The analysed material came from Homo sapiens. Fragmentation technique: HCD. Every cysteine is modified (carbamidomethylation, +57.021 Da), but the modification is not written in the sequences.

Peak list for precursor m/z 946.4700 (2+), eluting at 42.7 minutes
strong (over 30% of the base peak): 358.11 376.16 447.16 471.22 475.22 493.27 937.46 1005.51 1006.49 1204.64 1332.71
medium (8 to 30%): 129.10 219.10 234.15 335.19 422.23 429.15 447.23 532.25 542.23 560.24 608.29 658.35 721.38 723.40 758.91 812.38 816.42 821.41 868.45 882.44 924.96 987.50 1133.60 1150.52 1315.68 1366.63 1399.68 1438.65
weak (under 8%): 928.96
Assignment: KAQ(deam)DWEKHFLDASTSK (prob. 98%)
Elemental formula: C84H126N22O28
Calculated mass: 1890.9112 Da
Error: +7.5 ppm
Explained intensity: 40%
Bond coverage: 9 of 15
Source protein: Calreticulin-3 (CALR3, Q96L12)
Location: 224-239
Taxon: Homo sapiens
Residues whose order the peaks leave open: K1-E6, S15-K16
Peak labels: y2 +SK = 234.15, y3 +T = 335.19, y4 +S = 422.23, y5 +A = 493.27, y6 +D = 608.29, y7 +L = 721.38, y8 +F = 868.45, y9 +H = 1005.51, y10 +K = 1133.60, b11 = 1399.68, y1-H2O = 129.10, y9-H2O = 987.50, precursor-H2O^2+ = 937.46, internal FLDA = 447.23